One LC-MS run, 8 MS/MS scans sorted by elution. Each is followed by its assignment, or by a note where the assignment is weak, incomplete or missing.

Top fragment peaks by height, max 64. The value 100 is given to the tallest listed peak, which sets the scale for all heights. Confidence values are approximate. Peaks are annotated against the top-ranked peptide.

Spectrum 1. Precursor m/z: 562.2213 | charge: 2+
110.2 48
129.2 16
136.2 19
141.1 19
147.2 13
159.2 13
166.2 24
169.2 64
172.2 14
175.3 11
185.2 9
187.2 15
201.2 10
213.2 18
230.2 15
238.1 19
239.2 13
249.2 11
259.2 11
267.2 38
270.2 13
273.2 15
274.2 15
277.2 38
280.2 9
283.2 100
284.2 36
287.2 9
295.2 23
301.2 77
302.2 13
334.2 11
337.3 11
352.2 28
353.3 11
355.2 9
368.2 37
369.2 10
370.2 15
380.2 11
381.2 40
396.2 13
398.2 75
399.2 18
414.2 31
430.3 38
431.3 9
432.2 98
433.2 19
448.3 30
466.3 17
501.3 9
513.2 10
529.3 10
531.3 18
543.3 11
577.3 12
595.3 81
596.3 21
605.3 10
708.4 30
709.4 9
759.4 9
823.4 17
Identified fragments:
- 166.2: y1 +M[Oxidation]
- 295.2: y2 +E
- 432.2: y3 +H
- 595.3: y4 +Y
- 708.4: y5 +L
- 823.4: y6 +D
- 187.2: b2 +EG
- 301.2: b3 +N
- 529.3: b5 +DL
- 277.2: y2-H2O
- 414.2: y3-H2O
- 577.3: y4-H2O
- 169.2: b2-H2O
- 283.2: b3-H2O
- 398.2: b4-H2O
- 159.2: a2
- 273.2: a3
- 110.2: Imm-H
- 136.2: Imm-Y
- 433.2: y3 M+1
- 596.3: y4 M+1
- 709.4: y5 M+1
Best hit: EGNDLYHEM[Oxidation] (0.99)
Cleavages seen: 7 of 8
From protein: ATP synthase subunit beta (551766, A0A7M7GTH2)
Location: 232-240
Taxon: Apis mellifera
Termini: one end was not made by the enzyme
Residues the ladder does not order: E1-G2

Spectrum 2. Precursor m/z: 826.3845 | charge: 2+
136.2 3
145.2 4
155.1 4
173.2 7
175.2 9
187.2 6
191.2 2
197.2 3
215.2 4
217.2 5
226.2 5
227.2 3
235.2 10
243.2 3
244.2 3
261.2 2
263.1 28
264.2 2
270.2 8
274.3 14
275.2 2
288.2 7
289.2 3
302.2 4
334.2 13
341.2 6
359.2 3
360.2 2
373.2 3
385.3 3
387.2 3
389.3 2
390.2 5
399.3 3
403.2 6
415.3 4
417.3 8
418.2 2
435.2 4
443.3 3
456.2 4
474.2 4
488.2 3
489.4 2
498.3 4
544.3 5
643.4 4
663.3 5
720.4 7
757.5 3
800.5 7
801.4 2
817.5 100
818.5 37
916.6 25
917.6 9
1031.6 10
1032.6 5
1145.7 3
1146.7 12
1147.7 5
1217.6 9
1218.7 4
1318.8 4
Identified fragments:
- 175.2: y1 +R
- 274.3: y2 +V
- 403.2: y3 +E
- 663.3: y5 +PY
- 720.4: y6 +G
- 916.6: y8 +VP
- 1031.6: y9 +D
- 1146.7: y10 +N[Deamidated]
- 1217.6: y11 +A
- 1318.8: y12 +T
- 263.1: b2 +FD
- 334.2: b3 +A
- 435.2: b4 +T
- 385.3: y3-H2O
- 800.5: y7-NH3
- 417.3: b4-H2O
- 488.2: b5-H2O
- 235.2: a2
- 136.2: Imm-Y
- 801.4: y7-NH3 M+1
- 917.6: y8 M+1
- 1032.6: y9 M+1
- 1147.7: y10 M+1
- 1218.7: y11 M+1
Best hit: FDATAN[Deamidated]DVPGPYEVR (0.95)
Cleavages seen: 11 of 14
From protein: Protein disulfide-isomerase (LOC409911, A0A7M7TFL1)
Location: 419-433
Taxon: Apis mellifera
Residues the ladder does not order: F1-D2, V8-P9, P11-Y12

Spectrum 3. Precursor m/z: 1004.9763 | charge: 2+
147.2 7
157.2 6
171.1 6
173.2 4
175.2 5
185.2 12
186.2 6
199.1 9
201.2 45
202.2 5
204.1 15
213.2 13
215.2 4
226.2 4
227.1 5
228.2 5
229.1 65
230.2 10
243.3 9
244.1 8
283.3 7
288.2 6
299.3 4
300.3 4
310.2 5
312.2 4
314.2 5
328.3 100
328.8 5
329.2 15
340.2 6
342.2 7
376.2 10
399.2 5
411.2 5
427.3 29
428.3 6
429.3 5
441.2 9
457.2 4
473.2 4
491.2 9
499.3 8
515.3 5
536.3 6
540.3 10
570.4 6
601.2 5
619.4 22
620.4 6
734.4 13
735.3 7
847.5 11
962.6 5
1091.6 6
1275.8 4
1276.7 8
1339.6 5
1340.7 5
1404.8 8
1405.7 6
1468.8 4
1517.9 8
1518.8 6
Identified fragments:
- 147.2: y1 +K
- 204.1: y2 +G
- 376.2: y4 +GD
- 491.2: y5 +D
- 619.4: y6 +K
- 734.4: y7 +D
- 847.5: y8 +I
- 962.6: y9 +D
- 1091.6: y10 +E
- 1339.6: y12 +TM[Oxidation]
- 1468.8: y13 +E
- 229.1: b2 +DI
- 328.3: b3 +V
- 427.3: b4 +V
- 540.3: b5 +L
- 1517.9: b13
- 310.2: b3-H2O
- 201.2: a2
- 399.2: a4
- 428.3: b4 M+1
- 620.4: y6 M+1
- 735.3: y7 M+1
- 1340.7: y12 M+1
- 1518.8: b13 M+1
Best hit: DIVVLETM[Oxidation]EDIDKDGDGK picked at isotope +1 (0.99)
Cleavages seen: 14 of 17
From protein: Reticulocalbin-3 (411647, A0A7M7R8D8)
Location: 199-216
Taxon: Apis mellifera
Residues the ladder does not order: D1-I2, T7-M8, G15-D16

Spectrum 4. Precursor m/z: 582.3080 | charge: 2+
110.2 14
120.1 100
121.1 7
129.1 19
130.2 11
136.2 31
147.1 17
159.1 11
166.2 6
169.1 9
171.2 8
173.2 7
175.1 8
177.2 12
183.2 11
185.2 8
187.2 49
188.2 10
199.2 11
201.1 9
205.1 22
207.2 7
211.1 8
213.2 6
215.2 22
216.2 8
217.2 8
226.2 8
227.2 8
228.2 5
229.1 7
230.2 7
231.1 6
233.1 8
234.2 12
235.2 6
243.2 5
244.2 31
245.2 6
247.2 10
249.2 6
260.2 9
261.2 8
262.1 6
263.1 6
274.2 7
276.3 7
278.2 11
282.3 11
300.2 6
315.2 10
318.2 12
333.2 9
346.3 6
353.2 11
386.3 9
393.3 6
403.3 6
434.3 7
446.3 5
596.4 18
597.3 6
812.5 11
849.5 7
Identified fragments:
- 147.1: y1 +K
- 244.2: y2 +P
- 315.2: y3 +A
- 386.3: y4 +A
- 596.4: y6 +PI
- 812.5: y8 +SE
- 205.1: b2 +FG
- 849.5: b8
- 129.1: y1-H2O
- 226.2: y2-H2O
- 227.2: y2-NH3
- 187.2: b2-H2O
- 177.2: a2
- 597.3: y6 M+1
Best hit: FGFSEPIAAPK (0.99)
Cleavages seen: 7 of 10
From protein: E1 ubiquitin-activating enzyme (410958, A0A7M7R561)
Location: 931-941
Taxon: Apis mellifera
Termini: one end was not made by the enzyme
Residues the ladder does not order: F1-G2, S4-E5, P6-I7

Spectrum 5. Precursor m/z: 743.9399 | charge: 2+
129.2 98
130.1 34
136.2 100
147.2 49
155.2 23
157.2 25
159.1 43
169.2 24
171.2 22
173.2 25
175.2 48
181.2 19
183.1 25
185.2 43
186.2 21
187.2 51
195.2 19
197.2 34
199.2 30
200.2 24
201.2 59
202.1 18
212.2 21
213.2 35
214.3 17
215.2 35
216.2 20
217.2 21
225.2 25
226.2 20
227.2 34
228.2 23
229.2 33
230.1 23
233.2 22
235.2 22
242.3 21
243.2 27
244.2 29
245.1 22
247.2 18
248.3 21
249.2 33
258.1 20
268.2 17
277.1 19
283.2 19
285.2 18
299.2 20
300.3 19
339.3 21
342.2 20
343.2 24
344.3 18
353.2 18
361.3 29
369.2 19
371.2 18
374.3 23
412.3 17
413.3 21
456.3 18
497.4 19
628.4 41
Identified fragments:
- 147.2: y1 +K
- 248.3: y2 +T
- 361.3: y3 +L
- 242.3: b2 +KI
- 371.2: b3 +E
- 129.2: y1-H2O
- 225.2: b2-NH3
- 353.2: b3-H2O
- 456.3: a4
- 343.2: a3 or y3-H2O
Best hit: KIEIEDSVLVLTK (0.60)

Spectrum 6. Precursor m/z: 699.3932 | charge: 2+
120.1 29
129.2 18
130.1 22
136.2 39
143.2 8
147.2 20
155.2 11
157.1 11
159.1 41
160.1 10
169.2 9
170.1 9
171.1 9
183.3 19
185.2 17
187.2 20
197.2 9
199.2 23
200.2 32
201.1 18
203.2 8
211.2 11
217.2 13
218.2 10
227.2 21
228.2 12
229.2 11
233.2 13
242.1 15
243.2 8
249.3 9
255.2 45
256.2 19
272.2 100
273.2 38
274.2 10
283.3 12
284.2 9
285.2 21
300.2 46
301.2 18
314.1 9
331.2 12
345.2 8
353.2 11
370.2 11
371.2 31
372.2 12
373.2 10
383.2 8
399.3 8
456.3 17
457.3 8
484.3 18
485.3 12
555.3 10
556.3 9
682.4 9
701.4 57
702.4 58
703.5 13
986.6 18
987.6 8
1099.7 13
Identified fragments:
- 147.2: y1 +K
- 331.2: y3 +IA
- 701.4: y7
- 300.2: b2 +WL
- 129.2: y1-H2O
- 130.1: y1-NH3
- 200.2: y2-H2O
- 314.1: y3-NH3
- 272.2: a2
Best hit: WLIGNIPGSEIAK (0.90)
Cleavages seen: 4 of 12
From protein: Protein D2 isoform X1 (408516, A0A7M7IWK8)
Location: 114-126
Taxon: Apis mellifera
Termini: one end was not made by the enzyme
Residues the ladder does not order: W1-L2, I3-I6, P7-E10, I11-A12

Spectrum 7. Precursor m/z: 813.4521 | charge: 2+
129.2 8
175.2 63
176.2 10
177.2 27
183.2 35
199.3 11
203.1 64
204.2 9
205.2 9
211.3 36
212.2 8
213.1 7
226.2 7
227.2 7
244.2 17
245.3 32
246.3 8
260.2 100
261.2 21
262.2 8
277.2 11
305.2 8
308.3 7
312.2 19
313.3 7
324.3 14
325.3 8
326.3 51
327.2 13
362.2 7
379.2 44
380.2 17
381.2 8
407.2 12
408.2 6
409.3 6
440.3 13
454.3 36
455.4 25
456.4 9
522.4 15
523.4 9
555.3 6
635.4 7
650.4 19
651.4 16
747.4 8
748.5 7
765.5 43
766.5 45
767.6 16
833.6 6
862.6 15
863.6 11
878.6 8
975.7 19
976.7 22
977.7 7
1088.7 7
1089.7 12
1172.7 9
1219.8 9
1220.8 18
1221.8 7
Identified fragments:
- 245.3: y2 +LL
- 455.4: y4 +PL
- 766.5: y7 +PVD
- 1219.8: y11
- 203.1: b2 +AM
- 260.2: b3 +G
- 407.2: b4 +F
- 227.2: y2-H2O
- 175.2: a2
- 379.2: a4
- 456.4: y4 M+1
- 767.6: y7 M+1
Best hit: AMGFPLDKPVDPLLL (0.65)

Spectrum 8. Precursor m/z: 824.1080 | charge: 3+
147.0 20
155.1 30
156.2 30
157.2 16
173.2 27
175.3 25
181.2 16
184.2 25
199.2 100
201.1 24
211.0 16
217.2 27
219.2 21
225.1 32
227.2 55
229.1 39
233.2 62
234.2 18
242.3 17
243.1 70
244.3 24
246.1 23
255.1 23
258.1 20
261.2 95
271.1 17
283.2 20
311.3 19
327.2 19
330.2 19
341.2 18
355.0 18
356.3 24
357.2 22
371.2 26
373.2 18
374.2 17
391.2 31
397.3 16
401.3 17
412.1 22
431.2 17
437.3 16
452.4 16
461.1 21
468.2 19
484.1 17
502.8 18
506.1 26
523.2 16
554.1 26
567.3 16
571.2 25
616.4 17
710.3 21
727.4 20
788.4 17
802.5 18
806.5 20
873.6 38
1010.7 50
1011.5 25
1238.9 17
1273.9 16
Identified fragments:
- 175.3: y1 +R
- 401.3: y3 +II
- 616.4: y5 +NT
- 802.5: y7 +GE
- 873.6: y8 +A
- 437.3: y8++
- 1010.7: y9 +H
- 506.1: y9++
- 261.2: b2 +LF
- 243.1: b2-H2O
- 233.2: a2
- 1011.5: y9 M+1
Best hit: LFVELDQFIQNLHAGENTIIR (0.90)
Cleavages seen: 7 of 20
From protein: Hexamerin 110 (Hex110, A0A7M6UMR7)
Location: 558-578
Taxon: Apis mellifera
Termini: one end was not made by the enzyme
Residues the ladder does not order: L1-F2, V3-L12, G15-E16, N17-T18

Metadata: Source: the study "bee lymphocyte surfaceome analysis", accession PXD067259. The sample material stems from Apis mellifera. Experimental condition: material: hemocytes; extract: cell-surface tryptic shaving peptides. Digest: trypsin. Fragmentation was carried out by HCD, with Orbitrap Exploris 240 as the instrument. Expect fragment mass errors of up to 0.5 m/z.